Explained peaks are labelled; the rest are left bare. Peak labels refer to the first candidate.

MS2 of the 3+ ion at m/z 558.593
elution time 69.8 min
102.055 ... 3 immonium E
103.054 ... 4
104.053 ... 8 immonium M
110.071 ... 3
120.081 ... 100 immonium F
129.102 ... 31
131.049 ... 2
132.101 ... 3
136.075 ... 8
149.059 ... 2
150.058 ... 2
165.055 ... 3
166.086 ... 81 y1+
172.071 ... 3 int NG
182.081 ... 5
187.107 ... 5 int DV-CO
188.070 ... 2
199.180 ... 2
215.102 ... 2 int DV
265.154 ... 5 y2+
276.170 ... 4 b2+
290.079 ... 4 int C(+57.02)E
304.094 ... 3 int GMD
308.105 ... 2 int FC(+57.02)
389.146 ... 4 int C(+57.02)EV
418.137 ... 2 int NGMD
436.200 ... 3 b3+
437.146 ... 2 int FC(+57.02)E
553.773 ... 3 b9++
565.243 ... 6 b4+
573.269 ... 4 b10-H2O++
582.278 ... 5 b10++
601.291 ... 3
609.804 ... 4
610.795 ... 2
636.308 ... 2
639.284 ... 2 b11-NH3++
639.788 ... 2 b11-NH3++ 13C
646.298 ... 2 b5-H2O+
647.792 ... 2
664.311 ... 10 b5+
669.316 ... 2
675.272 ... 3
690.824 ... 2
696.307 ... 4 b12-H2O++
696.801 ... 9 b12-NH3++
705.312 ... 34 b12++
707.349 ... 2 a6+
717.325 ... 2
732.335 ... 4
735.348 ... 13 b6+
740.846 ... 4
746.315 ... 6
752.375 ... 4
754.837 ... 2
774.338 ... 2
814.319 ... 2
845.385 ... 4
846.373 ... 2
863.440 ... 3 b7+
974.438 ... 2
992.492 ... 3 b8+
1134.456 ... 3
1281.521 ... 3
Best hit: KFC(+57.02)EVAKENGMDVF
Probability: 99%
Competing matches: none
Modified residues: carbamidomethylation on C3
Molecular formula: C73H112N18O23S2
Theoretical neutral mass: 1672.7589 Da
Intensity explained: 72%
Bonds covered: 11 of 13
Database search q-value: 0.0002
From protein: Pyruvate carboxylase, mitochondrial (PC, P11498)
Residues: 661-674
Residues whose order the peaks leave open: K1-F2, M11-D12

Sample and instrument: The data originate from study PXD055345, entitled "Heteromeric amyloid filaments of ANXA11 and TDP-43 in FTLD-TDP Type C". Species sampled: Homo sapiens. Protease for the digest: chymotrypsin. Spectra from Q Exactive Plus, fragmentation method HCD.